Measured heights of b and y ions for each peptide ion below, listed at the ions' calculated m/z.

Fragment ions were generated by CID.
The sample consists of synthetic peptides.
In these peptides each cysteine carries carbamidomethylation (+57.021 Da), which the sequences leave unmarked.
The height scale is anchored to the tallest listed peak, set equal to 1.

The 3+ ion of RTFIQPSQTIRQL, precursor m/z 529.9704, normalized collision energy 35
{203.116, 0.01}(b(3)^2+)  {258.156, 0.01}(b(2))  {259.658, 0.01}(b(4)^2+)  {260.160, 0.03}(y(2))  {265.176, 0.01}(y(4)^2+)  {315.700, 0.03}(y(5)^2+)
{323.687, 0.17}(b(5)^2+)  {372.214, 0.04}(b(6)^2+)  {379.730, 0.06}(y(6)^2+)  {405.224, 0.05}(b(3))  {415.730, 0.20}(b(7)^2+)  {416.262, 0.23}(y(3))
{423.246, 0.02}(y(7)^2+)  {471.772, 0.58}(y(8)^2+)  {479.759, 0.08}(b(8)^2+)  {518.309, 1.00}(b(4))  {529.346, 0.01}(y(4))  {530.283, 0.01}(b(9)^2+)
{586.825, 0.10}(b(10)^2+)  {592.343, 0.01}(y(10)^2+)  {630.393, 0.17}(y(5))  {646.367, 0.44}(b(5))  {664.875, 0.21}(b(11)^2+)  {665.878, 0.05}(y(11)^2+)
{716.401, 0.01}(y(12)^2+)  {728.905, 0.38}(b(12)^2+)  {743.420, 0.01}(b(6))  {758.452, 0.14}(y(6))  {830.452, 0.14}(b(7))  {845.484, 0.02}(y(7))
{942.537, 0.10}(y(8))  {958.510, 0.02}(b(8))  {1059.558, 0.01}(b(9))

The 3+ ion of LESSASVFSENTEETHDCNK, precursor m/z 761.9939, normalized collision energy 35
{243.134, 0.04}(b(2))  {261.156, 0.01}(y(2))  {330.166, 0.02}(b(3))  {417.198, 0.01}(b(4))  {421.186, 0.01}(y(3))  {452.185, 0.01}(y(7)^2+)
{488.235, 0.02}(b(5))  {516.706, 0.01}(y(8)^2+)  {536.213, 0.01}(y(4))  {567.230, 0.01}(y(9)^2+)  {575.267, 0.01}(b(6))  {624.251, 0.02}(y(10)^2+)
{673.272, 0.01}(y(5))  {674.336, 0.02}(b(7))  {688.773, 0.02}(y(11)^2+)  {732.289, 0.06}(y(12)^2+)  {774.320, 0.01}(y(6))  {805.823, 0.26}(y(13)^2+)
{821.404, 0.01}(b(8))  {855.357, 0.07}(y(14)^2+)  {874.884, 0.01}(b(16)^2+)  {898.873, 0.25}(y(15)^2+)  {903.362, 0.01}(y(7))  {908.436, 0.01}(b(9))
{932.398, 0.01}(b(17)^2+)  {977.908, 0.12}(y(17)^2+)  {1012.413, 0.08}(b(18)^2+)  {1021.424, 1.00}(y(18)^2+)  {1032.405, 0.01}(y(8))  {1037.479, 0.01}(b(10))
{1085.945, 0.06}(y(19)^2+)  {1133.453, 0.01}(y(9))  {1151.521, 0.01}(b(11))  {1247.496, 0.01}(y(10))  {1376.538, 0.01}(y(11))  {1463.570, 0.01}(y(12))
{1610.639, 0.01}(y(13))

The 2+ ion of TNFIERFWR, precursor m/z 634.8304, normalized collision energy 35
{216.098, 0.51}(b(2))  {332.688, 0.98}(y(4)^2+)  {361.198, 0.30}(y(2))  {363.166, 0.62}(b(3))  {381.201, 0.01}(b(6)^2+)  {397.209, 0.04}(y(5)^2+)
{453.751, 0.16}(y(6)^2+)  {476.250, 0.12}(b(4))  {508.267, 0.69}(y(3))  {527.285, 0.55}(y(7)^2+)  {547.775, 0.05}(b(8)^2+)  {584.307, 0.33}(y(8)^2+)
{605.293, 0.27}(b(5))  {664.368, 0.78}(y(4))  {761.394, 0.35}(b(6))  {793.410, 0.09}(y(5))  {906.494, 0.07}(y(6))  {908.462, 0.29}(b(7))
{1053.563, 0.05}(y(7))  {1094.542, 1.00}(b(8))  {1167.606, 0.01}(y(8))

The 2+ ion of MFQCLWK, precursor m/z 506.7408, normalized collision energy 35
{147.113, 0.02}(y(1))  {279.116, 0.24}(b(2))  {333.192, 0.16}(y(2))  {367.686, 0.03}(y(5)^2+)  {407.175, 0.07}(b(3))  {441.221, 0.10}(y(6)^2+)
{446.276, 0.04}(y(3))  {567.205, 0.02}(b(4))  {606.307, 0.24}(y(4))  {680.289, 0.08}(b(5))  {734.365, 1.00}(y(5))  {866.369, 0.16}(b(6))
{881.434, 0.37}(y(6))

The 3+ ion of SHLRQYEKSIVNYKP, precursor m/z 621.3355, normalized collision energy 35
{204.118, 0.01}(y(3)^2+)  {225.098, 0.02}(b(2))  {244.166, 0.03}(y(2))  {261.140, 0.01}(y(4)^2+)  {338.182, 0.02}(b(3))  {367.216, 0.01}(y(6)^2+)
{393.206, 0.02}(b(6)^2+)  {407.229, 0.02}(y(3))  {457.728, 0.03}(b(7)^2+)  {494.283, 0.03}(b(4))  {521.272, 0.02}(y(4))  {521.775, 0.14}(b(8)^2+)
{565.291, 0.07}(b(9)^2+)  {671.367, 0.13}(b(11)^2+)  {728.389, 0.17}(b(12)^2+)  {733.424, 0.02}(y(6))  {762.912, 0.03}(y(12)^2+)  {785.405, 0.04}(b(6))
{809.920, 0.87}(b(13)^2+)  {819.454, 0.04}(y(13)^2+)  {820.456, 0.06}(y(7))  {873.968, 1.00}(b(14)^2+)  {914.448, 0.12}(b(7))  {948.551, 0.01}(y(8))
{1042.543, 0.02}(b(8))  {1077.594, 0.01}(y(9))  {1129.575, 0.01}(b(9))  {1240.657, 0.01}(y(10))  {1242.659, 0.01}(b(10))  {1341.727, 0.01}(b(11))
{1368.716, 0.01}(y(11))

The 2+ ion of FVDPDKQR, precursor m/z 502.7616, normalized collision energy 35
{175.119, 0.02}(y(1))  {247.144, 0.22}(b(2))  {273.653, 0.02}(y(4)^2+)  {303.178, 0.03}(y(2))  {322.180, 0.53}(y(5)^2+)  {351.676, 0.01}(b(6)^2+)
{362.171, 0.39}(b(3))  {379.693, 0.52}(y(6)^2+)  {429.227, 0.14}(y(7)^2+)  {431.272, 0.27}(y(3))  {459.224, 0.01}(b(4))  {546.299, 0.04}(y(4))
{574.251, 0.08}(b(5))  {643.352, 1.00}(y(5))  {702.346, 0.01}(b(6))  {758.379, 0.60}(y(6))  {830.404, 0.02}(b(7))  {857.448, 0.02}(y(7))

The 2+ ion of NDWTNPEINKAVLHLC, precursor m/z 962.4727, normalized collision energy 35
{292.133, 0.04}(y(2))  {416.156, 0.12}(b(3))  {429.191, 0.19}(y(3))  {517.204, 0.08}(b(4))  {534.305, 0.06}(y(9)^2+)  {542.276, 0.11}(y(4))
{606.786, 0.04}(b(10)^2+)  {631.247, 0.11}(b(5))  {641.344, 0.12}(y(5))  {642.304, 0.07}(b(11)^2+)  {647.353, 0.04}(y(11)^2+)  {691.839, 0.05}(b(12)^2+)
{704.374, 0.13}(y(12)^2+)  {712.381, 0.10}(y(6))  {728.300, 0.14}(b(6))  {748.381, 0.06}(b(13)^2+)  {754.898, 0.13}(y(13)^2+)  {816.910, 0.55}(b(14)^2+)
{840.476, 0.18}(y(7))  {847.938, 0.66}(y(14)^2+)  {857.342, 0.40}(b(7))  {873.452, 1.00}(b(15)^2+)  {905.451, 0.21}(y(15)^2+)  {954.519, 0.79}(y(8))
{970.427, 0.05}(b(8))  {1067.603, 0.09}(y(9))  {1084.469, 0.07}(b(9))  {1196.646, 0.07}(y(10))  {1212.564, 0.13}(b(10))  {1283.601, 0.06}(b(11))
{1293.698, 0.58}(y(11))  {1382.670, 0.23}(b(12))  {1407.741, 0.13}(y(12))  {1495.754, 0.22}(b(13))  {1508.789, 0.07}(y(13))  {1632.813, 0.04}(b(14))
{1745.897, 0.01}(b(15))  {1809.895, 0.01}(y(15))

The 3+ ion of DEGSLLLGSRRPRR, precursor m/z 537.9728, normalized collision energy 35
{166.114, 0.01}(y(2)^2+)  {175.119, 0.12}(y(1))  {214.640, 0.01}(y(3)^2+)  {245.077, 0.09}(b(2))  {292.691, 0.02}(y(4)^2+)  {302.098, 0.03}(b(3))
{331.220, 0.01}(y(2))  {414.257, 0.03}(y(6)^2+)  {428.273, 0.08}(y(3))  {499.310, 1.00}(y(8)^2+)  {514.772, 0.02}(b(10)^2+)  {555.852, 0.05}(y(9)^2+)
{584.374, 0.04}(y(4))  {592.823, 0.10}(b(11)^2+)  {612.394, 0.06}(y(10)^2+)  {615.298, 0.04}(b(6))  {641.349, 0.06}(b(12)^2+)  {655.910, 0.05}(y(11)^2+)
{684.421, 0.14}(y(12)^2+)  {719.400, 0.45}(b(13)^2+)  {728.383, 0.09}(b(7))  {740.475, 0.03}(y(5))  {785.404, 0.01}(b(8))  {827.507, 0.01}(y(6))
{872.436, 0.01}(b(9))  {884.529, 0.01}(y(7))  {997.613, 0.01}(y(8))  {1028.537, 0.01}(b(10))  {1110.697, 0.01}(y(9))  {1184.638, 0.01}(b(11))
{1281.691, 0.01}(b(12))  {1310.813, 0.01}(y(11))

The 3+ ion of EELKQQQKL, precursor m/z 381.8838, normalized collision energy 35
{132.102, 0.03}(y(1))  {258.661, 0.05}(y(4)^2+)  {259.092, 0.05}(b(2))  {260.197, 0.03}(y(2))  {314.669, 0.09}(b(5)^2+)  {322.690, 0.59}(y(5)^2+)
{372.177, 0.02}(b(3))  {378.698, 0.03}(b(6)^2+)  {386.737, 1.00}(y(6)^2+)  {388.255, 0.10}(y(3))  {443.279, 0.55}(y(7)^2+)  {500.271, 0.01}(b(4))
{507.801, 0.01}(y(8)^2+)  {516.314, 0.06}(y(4))  {628.330, 0.01}(b(5))  {644.373, 0.01}(y(5))  {756.389, 0.01}(b(6))  {884.447, 0.01}(b(7))
{885.552, 0.01}(y(7))

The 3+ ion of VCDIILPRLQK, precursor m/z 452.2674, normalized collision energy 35
{138.089, 0.01}(y(2)^2+)  {147.113, 0.01}(y(1))  {260.106, 0.15}(b(2))  {275.171, 0.01}(y(2))  {321.208, 0.04}(y(5)^2+)  {375.133, 0.05}(b(3))
{377.750, 0.06}(y(6)^2+)  {388.255, 0.01}(y(3))  {434.292, 0.16}(y(7)^2+)  {484.273, 0.01}(b(8)^2+)  {488.217, 0.02}(b(4))  {490.834, 0.11}(y(8)^2+)
{540.815, 0.01}(b(9)^2+)  {544.357, 0.01}(y(4))  {548.348, 0.97}(y(9)^2+)  {601.301, 0.05}(b(5))  {604.845, 0.01}(b(10)^2+)  {628.363, 1.00}(y(10)^2+)
{641.409, 0.12}(y(5))  {714.385, 0.01}(b(6))  {754.493, 0.04}(y(6))  {867.577, 0.02}(y(7))  {967.539, 0.01}(b(8))  {980.661, 0.01}(y(8))
{1080.623, 0.01}(b(9))  {1095.688, 0.01}(y(9))

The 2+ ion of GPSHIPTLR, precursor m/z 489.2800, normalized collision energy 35
{155.081, 0.03}(b(2))  {175.119, 0.21}(y(1))  {190.090, 0.01}(b(4)^2+)  {242.114, 0.03}(b(3))  {288.203, 0.05}(y(2))  {295.158, 0.02}(b(6)^2+)
{300.197, 0.01}(y(5)^2+)  {345.682, 0.01}(b(7)^2+)  {368.727, 0.83}(y(6)^2+)  {379.172, 0.33}(b(4))  {389.251, 0.06}(y(3))  {402.224, 0.02}(b(8)^2+)
{412.243, 0.38}(y(7)^2+)  {460.769, 0.17}(y(8)^2+)  {486.303, 0.06}(y(4))  {492.257, 0.01}(b(5))  {589.309, 0.03}(b(6))  {599.388, 1.00}(y(5))
{690.357, 0.02}(b(7))  {736.446, 0.29}(y(6))  {803.441, 0.11}(b(8))  {823.478, 0.31}(y(7))

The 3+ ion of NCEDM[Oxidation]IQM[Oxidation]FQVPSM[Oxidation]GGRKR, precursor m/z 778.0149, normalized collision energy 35
{230.161, 0.01}(y(3)^2+)  {275.081, 0.13}(b(2))  {287.183, 0.02}(y(5)^2+)  {303.214, 0.01}(y(2))  {404.123, 0.11}(b(3))  {404.216, 0.11}(y(7)^2+)
{452.743, 0.62}(y(8)^2+)  {459.315, 0.03}(y(3))  {502.277, 0.17}(y(9)^2+)  {516.336, 0.17}(y(4))  {519.150, 0.11}(b(4))  {566.306, 0.08}(y(10)^2+)
{573.358, 0.02}(y(5))  {639.840, 0.10}(y(11)^2+)  {666.186, 0.08}(b(5))  {713.358, 0.35}(y(12)^2+)  {720.393, 0.05}(y(6))  {807.425, 0.02}(y(7))
{833.929, 0.16}(y(14)^2+)  {907.328, 0.45}(b(7))  {907.447, 0.45}(y(15)^2+)  {964.961, 0.66}(y(16)^2+)  {1003.547, 0.01}(y(9))  {1015.415, 0.03}(b(17)^2+)
{1029.482, 1.00}(y(17)^2+)  {1054.364, 0.03}(b(8))  {1079.463, 0.06}(b(18)^2+)  {1109.497, 0.03}(y(18)^2+)  {1201.432, 0.03}(b(9))  {1278.674, 0.01}(y(11))
{1329.491, 0.02}(b(10))  {1425.709, 0.01}(y(12))  {1428.559, 0.07}(b(11))  {1525.612, 0.01}(b(12))